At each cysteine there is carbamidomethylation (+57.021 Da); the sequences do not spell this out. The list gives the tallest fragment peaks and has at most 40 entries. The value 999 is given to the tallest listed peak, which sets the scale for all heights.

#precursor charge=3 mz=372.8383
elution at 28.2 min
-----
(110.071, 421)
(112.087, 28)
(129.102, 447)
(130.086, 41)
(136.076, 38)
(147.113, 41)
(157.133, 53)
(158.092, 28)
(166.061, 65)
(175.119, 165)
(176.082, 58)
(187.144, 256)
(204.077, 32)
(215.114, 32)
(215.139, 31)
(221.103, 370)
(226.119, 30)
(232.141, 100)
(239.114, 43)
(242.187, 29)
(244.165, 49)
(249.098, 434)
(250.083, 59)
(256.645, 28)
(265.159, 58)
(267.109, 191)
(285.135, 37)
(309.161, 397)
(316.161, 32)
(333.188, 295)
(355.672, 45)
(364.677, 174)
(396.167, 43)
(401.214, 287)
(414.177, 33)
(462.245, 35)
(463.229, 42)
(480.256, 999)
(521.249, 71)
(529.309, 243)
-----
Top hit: no peptide assigned

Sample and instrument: Digestion was done with trypsin. The measurements used Orbitrap Exploris 480 as the mass spectrometer and HCD for fragmentation.